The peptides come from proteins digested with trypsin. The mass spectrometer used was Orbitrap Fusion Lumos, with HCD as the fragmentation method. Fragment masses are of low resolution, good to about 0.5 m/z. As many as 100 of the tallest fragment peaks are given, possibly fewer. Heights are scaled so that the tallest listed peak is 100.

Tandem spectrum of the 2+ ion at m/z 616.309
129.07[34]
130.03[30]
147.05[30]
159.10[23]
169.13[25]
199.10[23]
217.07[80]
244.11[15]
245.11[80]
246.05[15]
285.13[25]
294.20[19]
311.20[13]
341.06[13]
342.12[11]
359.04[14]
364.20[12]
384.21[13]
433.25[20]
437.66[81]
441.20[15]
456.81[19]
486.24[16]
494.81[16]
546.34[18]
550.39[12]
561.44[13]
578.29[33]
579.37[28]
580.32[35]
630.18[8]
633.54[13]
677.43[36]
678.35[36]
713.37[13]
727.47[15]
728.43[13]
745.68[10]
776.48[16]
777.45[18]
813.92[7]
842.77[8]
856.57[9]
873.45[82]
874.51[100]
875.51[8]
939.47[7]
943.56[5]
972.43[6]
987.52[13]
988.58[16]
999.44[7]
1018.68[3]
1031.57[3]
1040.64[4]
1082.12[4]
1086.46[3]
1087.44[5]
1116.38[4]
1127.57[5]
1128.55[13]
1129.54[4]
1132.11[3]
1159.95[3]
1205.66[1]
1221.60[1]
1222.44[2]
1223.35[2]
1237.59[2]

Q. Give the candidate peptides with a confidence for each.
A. DEMRTLAGNPK, 0.99

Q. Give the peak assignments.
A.
y1-H2O	129.07
y1	147.05
a2	217.07
y2	244.11
b2	245.11
b8++	437.66
y5	486.24
y8	856.57
b8	874.51
b8 13C	875.51
y9	987.52
b9	988.58

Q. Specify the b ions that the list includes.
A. b2, b8 and b9.

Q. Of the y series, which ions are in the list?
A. y1, y2, y5, y8 and y9.